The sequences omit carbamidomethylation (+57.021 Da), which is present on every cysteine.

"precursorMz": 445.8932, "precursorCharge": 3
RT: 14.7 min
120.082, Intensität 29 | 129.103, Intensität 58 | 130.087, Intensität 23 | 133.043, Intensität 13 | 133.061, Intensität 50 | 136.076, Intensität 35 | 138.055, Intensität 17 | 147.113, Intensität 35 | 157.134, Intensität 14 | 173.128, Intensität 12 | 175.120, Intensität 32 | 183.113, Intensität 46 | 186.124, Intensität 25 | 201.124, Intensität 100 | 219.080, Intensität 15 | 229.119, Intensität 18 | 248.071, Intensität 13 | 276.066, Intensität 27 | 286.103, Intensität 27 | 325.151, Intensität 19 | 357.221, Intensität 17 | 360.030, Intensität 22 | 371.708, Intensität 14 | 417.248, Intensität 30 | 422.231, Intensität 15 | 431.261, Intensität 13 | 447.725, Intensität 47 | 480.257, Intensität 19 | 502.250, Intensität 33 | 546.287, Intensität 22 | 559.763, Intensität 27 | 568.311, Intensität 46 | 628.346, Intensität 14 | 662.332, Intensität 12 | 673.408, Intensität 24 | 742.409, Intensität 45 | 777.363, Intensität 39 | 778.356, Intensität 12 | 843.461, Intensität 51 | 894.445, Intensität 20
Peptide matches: {"EVNVGGDGKASFR": "90%"}
Modifications: none; Monoisotopic mass: 1334.6579 Da; Matched intensity: 25%; Cleavages seen: 4 of 12; Organism: Danio rerio; Precursor neutral mass: 1334.658 Da
Peaks accounted for: immonium F = 120.08 | y1 = 175.12 | a2 = 201.12 | b2 = 229.12 | b3-18 = 325.15 | y9(2+) = 447.73 | y4 = 480.26 | y9 = 894.45

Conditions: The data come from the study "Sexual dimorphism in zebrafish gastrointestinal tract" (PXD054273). Sample from Danio rerio. Experimental condition: material: gastrointestinal tract. Proteolysis was carried out with trypsin. Acquisition: HCD on Q Exactive HF.